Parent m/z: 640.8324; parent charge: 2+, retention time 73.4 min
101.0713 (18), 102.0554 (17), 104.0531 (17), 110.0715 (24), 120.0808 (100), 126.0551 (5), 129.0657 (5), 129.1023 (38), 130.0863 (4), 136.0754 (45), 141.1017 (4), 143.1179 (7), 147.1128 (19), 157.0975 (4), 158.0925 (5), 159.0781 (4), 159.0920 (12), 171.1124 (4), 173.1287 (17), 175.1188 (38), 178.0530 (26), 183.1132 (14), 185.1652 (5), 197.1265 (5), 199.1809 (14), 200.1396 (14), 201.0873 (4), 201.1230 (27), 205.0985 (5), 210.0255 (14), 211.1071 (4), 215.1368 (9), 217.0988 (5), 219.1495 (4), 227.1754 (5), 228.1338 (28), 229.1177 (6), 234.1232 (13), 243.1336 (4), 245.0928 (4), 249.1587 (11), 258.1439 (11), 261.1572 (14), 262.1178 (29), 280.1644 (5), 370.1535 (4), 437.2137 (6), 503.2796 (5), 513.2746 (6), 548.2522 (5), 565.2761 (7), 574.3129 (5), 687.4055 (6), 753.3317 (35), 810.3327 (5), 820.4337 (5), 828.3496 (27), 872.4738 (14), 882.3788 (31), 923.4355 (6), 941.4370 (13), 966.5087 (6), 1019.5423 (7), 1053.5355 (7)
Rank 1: FNFGQLAELNK 0.90
Molecular formula: C59H89N15O17
Precursor mass error: -4.6 ppm
Bonds covered: 7 of 10
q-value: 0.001
Observed mass: 1279.650 Da
Order not shown by the fragments: F1-N2, G4-Q5, E8-L9
Interpreted peaks:
101.0713 (18) [Q immonium], 102.0554 (17) [E immonium], 104.0531 (17) [?], 110.0715 (24) [?], 120.0808 (100) [F immonium], 126.0551 (5) [?], 129.0657 (5) [?], 129.1023 (38) [y1-H2O], 130.0863 (4) [y1-NH3], 136.0754 (45) [?], 141.1017 (4) [?], 143.1179 (7) [?], 147.1128 (19) [y1], 157.0975 (4) [?], 158.0925 (5) [?], 159.0781 (4) [?], 159.0920 (12) [?], 171.1124 (4) [?], 173.1287 (17) [?], 175.1188 (38) [?], 178.0530 (26) [?], 183.1132 (14) [?], 185.1652 (5) [?], 197.1265 (5) [?], 199.1809 (14) [?], 200.1396 (14) [?], 201.0873 (4) [?], 201.1230 (27) [?], 205.0985 (5) [?], 210.0255 (14) [?], 211.1071 (4) [?], 215.1368 (9) [?], 217.0988 (5) [?], 219.1495 (4) [?], 227.1754 (5) [?], 228.1338 (28) [?], 229.1177 (6) [?], 234.1232 (13) [a2], 243.1336 (4) [?], 245.0928 (4) [b2-NH3], 249.1587 (11) [?], 258.1439 (11) [?], 261.1572 (14) [y2], 262.1178 (29) [b2], 280.1644 (5) [?], 370.1535 (4) [?], 437.2137 (6) [?], 503.2796 (5) [y4], 513.2746 (6) [?], 548.2522 (5) [?], 565.2761 (7) [?], 574.3129 (5) [y5], 687.4055 (6) [y6], 753.3317 (35) [?], 810.3327 (5) [?], 820.4337 (5) [?], 828.3496 (27) [?], 872.4738 (14) [y8], 882.3788 (31) [?], 923.4355 (6) [?], 941.4370 (13) [?], 966.5087 (6) [?], 1019.5423 (7) [y9], 1053.5355 (7) [?]

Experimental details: Sample details: organism: human gut metagenome; material: feces; clinical group: healthy; extract: protein fraction from sequential DNA/RNA/protein extraction, in-gel tryptic digest. Digestion enzyme: trypsin. For these measurements the instrument was Q Exactive HF.